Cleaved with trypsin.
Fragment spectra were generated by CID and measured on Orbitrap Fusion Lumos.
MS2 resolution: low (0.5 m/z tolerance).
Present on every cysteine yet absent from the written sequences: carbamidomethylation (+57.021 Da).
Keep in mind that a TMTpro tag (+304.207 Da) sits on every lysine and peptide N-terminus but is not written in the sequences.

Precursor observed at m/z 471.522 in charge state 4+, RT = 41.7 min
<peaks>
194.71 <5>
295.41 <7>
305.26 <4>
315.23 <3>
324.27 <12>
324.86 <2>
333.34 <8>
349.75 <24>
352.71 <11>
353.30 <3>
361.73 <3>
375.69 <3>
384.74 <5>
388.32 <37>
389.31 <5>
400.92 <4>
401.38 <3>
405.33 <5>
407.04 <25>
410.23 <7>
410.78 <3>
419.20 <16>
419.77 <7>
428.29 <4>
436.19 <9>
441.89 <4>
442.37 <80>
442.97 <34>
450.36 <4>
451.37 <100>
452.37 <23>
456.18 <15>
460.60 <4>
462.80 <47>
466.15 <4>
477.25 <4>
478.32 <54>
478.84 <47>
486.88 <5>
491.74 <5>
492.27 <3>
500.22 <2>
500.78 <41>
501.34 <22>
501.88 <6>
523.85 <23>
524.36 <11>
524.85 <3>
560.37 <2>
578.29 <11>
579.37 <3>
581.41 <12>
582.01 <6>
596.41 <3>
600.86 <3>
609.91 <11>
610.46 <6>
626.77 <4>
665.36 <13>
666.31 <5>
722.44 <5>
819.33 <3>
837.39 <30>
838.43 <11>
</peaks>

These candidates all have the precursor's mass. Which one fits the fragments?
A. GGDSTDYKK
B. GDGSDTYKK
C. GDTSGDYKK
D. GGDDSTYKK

C
Matched b and y fragment ions: 11 for A, 8 for B, 15 for C and 8 for D.

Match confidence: confident
Ions assigned: 324.27 (b4-H2O++); 352.71 (b5-H2O++); 388.32 (y4+++); 407.04 (y5+++); 419.20 (b6++); 436.19 (y6+++); 442.37 (y2++); 451.37 (y1+); 452.37 (y1+ isotope); 477.25 (b2+); 500.78 (b7++); 523.85 (y3++); 578.29 (b3+); 579.37 (b3+ isotope); 581.41 (y4++); 609.91 (y5++); 665.36 (b4+); 666.31 (b4+ isotope); 722.44 (b5+); 837.39 (b6+); 838.43 (b6+ isotope)